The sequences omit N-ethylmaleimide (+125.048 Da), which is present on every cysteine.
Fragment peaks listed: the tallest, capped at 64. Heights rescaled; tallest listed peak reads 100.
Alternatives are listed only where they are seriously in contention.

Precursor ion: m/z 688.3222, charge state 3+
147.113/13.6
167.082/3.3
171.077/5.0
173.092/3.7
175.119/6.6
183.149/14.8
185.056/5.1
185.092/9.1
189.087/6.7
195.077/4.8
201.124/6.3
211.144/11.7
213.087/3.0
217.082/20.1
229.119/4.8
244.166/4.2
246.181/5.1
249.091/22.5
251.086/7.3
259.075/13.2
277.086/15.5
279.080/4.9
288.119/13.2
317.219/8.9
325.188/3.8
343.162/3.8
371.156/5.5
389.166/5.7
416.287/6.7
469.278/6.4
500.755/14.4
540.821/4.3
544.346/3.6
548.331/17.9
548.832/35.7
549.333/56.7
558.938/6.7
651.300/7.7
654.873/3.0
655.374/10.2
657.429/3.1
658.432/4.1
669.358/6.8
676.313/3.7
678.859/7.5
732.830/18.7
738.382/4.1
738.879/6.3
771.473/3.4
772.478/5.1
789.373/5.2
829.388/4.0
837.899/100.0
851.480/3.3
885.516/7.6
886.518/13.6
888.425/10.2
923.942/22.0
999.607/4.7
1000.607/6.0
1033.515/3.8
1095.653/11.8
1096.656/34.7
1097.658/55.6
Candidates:
#1 TDATPIYGEDCREAIQR | 0.99
Modifications: only the fixed ones | Precursor error: +1.1 ppm | Backbone bonds with an ion: 8 of 16 | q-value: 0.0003 | Observed mass: 2061.945 Da | Residues the ladder does not order: T1-D2, G8-D10, C11-Q16
Interpreted peaks: 837.90 [y13++]; 923.94 [y15++]; 217.08 [b2]; 732.83 [y11++]; 500.76 [y7++]; 288.12 [b3]; 888.43 [y14++]; 651.30 [y10++]; 189.09 [a2]; 175.12 [y1]; 389.17 [b4]; 371.16 [b4-H2O]; 789.37 [y12++]; 829.39 [y13-NH3++]

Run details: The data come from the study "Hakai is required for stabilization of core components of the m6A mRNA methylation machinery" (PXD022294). Sampled organism(s): Drosophila melanogaster. The sample: strain: S2R+; material: cells; genotype: control knockdown (lacZ dsRNA). Proteins were cut into peptides with trypsin. Spectra were acquired by HCD fragmentation; the instrument was Q Exactive Plus.